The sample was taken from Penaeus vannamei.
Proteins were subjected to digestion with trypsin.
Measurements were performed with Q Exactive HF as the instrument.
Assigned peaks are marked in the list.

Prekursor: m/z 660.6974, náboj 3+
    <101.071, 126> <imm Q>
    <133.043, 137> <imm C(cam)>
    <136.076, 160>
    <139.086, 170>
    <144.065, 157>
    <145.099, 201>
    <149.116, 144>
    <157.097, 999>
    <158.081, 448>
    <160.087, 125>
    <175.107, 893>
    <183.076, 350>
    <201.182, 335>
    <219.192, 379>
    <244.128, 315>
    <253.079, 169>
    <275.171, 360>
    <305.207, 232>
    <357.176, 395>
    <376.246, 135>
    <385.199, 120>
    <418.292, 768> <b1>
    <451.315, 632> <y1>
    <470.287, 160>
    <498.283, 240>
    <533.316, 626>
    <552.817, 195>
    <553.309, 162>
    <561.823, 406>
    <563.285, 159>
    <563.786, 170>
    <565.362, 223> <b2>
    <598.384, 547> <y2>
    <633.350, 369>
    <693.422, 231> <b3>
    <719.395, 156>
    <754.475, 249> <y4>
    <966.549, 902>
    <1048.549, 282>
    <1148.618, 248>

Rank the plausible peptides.
[iTRAQ8plex]-LFQC[Carbamidomethyl]SNATGVFK[iTRAQ8plex] (very strong, 99%)

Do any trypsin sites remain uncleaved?
Missed cleavages: none.

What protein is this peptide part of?
Gelsolin-like domain-containing protein (C7M84_002399, A0A423TR03), residues 221 to 232.

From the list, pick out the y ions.
y1, y2 and y4.